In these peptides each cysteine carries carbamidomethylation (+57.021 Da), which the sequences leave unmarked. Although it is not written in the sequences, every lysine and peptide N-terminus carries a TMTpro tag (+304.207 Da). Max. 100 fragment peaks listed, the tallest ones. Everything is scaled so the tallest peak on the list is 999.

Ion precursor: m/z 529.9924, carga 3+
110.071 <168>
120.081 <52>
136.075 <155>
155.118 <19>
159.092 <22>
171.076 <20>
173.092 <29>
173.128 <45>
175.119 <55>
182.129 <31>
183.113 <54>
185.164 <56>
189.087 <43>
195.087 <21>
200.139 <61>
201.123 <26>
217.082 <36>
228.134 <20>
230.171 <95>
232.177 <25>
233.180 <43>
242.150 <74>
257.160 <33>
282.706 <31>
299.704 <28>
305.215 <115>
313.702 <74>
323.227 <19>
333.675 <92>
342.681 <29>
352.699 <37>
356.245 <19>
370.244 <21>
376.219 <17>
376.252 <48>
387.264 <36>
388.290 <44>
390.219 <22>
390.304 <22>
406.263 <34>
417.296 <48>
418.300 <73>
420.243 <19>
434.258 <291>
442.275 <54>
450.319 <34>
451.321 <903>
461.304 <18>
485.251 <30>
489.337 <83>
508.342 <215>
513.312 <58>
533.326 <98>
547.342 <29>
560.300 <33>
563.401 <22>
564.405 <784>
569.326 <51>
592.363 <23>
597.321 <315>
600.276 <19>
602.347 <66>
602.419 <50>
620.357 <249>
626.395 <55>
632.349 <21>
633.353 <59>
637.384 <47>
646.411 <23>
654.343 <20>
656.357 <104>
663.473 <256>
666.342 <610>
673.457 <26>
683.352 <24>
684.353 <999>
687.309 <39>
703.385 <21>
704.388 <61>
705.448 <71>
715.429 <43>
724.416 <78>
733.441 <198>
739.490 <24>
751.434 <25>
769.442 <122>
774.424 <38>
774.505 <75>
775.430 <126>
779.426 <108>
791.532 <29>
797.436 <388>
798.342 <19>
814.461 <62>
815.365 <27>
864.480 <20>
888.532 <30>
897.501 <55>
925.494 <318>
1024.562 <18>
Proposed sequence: EYSLQVLK, probability 0.99
Mods: only the fixed ones | Chemical formula: C61[13C]14H124N12[15N]4O20 | Calculated mass: 1586.9529 Da | Precursor mass error: +1.6 ppm | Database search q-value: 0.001 | Protein: Serine hydroxymethyltransferase, mitochondrial (SHMT2, P34897) | Protein positions: 349-356 | Observed mass: 1586.955 Da
Peaks accounted for:
m/z 684.353: b3
m/z 451.321: y1
m/z 564.405: y2
m/z 666.342: b3-H2O
m/z 797.436: b4
m/z 925.494: b5
m/z 597.321: b2
m/z 434.258: b1
m/z 663.473: y3
m/z 136.075: immonium Y
m/z 769.442: a4
m/z 305.215: tag ion
m/z 779.426: b4-H2O
m/z 656.357: a3
m/z 774.505: y4-NH3
m/z 242.150: internal LQ
m/z 200.139: internal QV-CO
m/z 897.501: a5
m/z 183.113: internal SL-H2O
m/z 569.326: a2
m/z 173.128: internal SL-CO
m/z 406.263: a1
m/z 282.706: y2++
m/z 791.532: y4
m/z 201.123: internal SL
m/z 228.134: internal QV
m/z 1024.562: b6

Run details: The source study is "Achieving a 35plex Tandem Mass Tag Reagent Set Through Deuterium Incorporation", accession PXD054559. The sample was obtained from Homo sapiens. The sample: material: cells. enzyme=trypsin. Method used for fragmentation: HCD.